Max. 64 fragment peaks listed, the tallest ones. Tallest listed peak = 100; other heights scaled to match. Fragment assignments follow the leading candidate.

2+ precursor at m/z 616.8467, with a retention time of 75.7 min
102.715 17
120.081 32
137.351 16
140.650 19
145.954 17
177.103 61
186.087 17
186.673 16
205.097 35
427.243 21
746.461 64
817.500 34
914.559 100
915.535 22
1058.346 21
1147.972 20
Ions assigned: 746.461 = y6 | 817.500 = y7 +A | 914.559 = y8 +P | 205.097 = b2 +GF | 177.103 = a2 | 120.081 = immonium F
Top hit: GFNPAQPLNIR[Label:13C(6)]
Confidence: highly likely, 85%
Alternatives: something else (less likely, 15%)
Mods: a heavy SILAC label on R11
Matched intensity: 64%
Cleavages seen: 4 of 10
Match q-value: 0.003
Precursor neutral mass: 1231.679 Da
Residues whose order the peaks leave open: G1-F2, Q6-R11

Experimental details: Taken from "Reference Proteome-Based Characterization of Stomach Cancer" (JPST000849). This one is from Homo sapiens. Quantitative proteomic characterization of stomach (gastric) cancer cell lines using a SILAC-labelled reference proteome as an internal standard. Several gastric cancer cell lines (SNU-1, SNU-5, SNU-16, MKN-45, MKN-74) were analysed with replicates and peptide fractionation. Sample conditions: strain: MKN-45; material: cells; health: stomach cancer; fraction: fraction 7. Cleavage enzyme: trypsin. Acquisition details: instrument Q Exactive, fragmentation HCD.